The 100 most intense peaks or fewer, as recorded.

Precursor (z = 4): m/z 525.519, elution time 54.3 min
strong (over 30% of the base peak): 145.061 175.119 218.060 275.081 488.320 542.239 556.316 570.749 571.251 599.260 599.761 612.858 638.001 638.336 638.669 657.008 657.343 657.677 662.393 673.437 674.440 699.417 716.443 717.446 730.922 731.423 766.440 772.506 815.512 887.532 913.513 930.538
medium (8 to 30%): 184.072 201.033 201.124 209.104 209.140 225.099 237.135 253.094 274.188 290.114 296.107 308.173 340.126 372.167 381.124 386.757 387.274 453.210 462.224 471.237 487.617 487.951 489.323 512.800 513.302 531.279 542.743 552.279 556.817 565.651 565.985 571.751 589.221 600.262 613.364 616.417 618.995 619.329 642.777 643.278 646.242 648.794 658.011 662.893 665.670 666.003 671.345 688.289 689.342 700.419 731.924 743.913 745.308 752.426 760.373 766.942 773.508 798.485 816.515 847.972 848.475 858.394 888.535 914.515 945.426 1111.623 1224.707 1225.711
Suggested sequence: unassigned

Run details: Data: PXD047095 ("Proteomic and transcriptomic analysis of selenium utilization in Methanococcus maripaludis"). Sample from Methanococcus maripaludis. Cell pellets lysed in urea/thiourea, reduced with DTT, alkylated with iodoacetamide, trypsin digested, ZipTip C18 desalted; nanoLC on Acclaim PepMap C18 with label-free DDA on a Q Exactive HF via NanoMate. Sample conditions: strain: JJ (DSM 2067); genome: CP026606; material: cells; medium: McSe medium. Proteolysis: trypsin. The technique used to fragment the peptides was HCD.